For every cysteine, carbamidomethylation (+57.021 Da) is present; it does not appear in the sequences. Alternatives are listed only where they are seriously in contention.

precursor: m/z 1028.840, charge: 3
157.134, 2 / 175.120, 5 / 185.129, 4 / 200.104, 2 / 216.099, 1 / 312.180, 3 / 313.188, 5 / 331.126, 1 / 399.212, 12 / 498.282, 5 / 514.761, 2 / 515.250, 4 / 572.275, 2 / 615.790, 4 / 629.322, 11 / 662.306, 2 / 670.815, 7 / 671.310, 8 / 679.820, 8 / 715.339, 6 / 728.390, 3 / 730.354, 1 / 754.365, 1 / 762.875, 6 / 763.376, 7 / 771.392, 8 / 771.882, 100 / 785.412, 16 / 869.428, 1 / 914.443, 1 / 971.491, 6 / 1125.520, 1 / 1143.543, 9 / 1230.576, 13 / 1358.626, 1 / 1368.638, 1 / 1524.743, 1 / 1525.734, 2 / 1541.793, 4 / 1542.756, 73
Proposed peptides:
1) [+43.0058]-NQIGSVTESLQACKLAQANGWGVMVSHR, 0.90
Modifications: carbamylation on the N-terminus | Chemical formula: C129H210N42O42S2 | Explained intensity: 40% | Bond coverage: 9 of 27 | Protein's organism: Homo sapiens | Stretches of unproven order: N1-N19
Ion assignments:
y(1)	175.120
y(2)	312.180
y(3)	399.212
y(4)	498.282
y(5)	629.322
y(6)	728.390
y(7)	785.412
y(8)	971.491
y(9)++	514.761
p++	1542.756
LQA internal	313.188

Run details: Source organism: Homo sapiens. Fragmentation = HCD.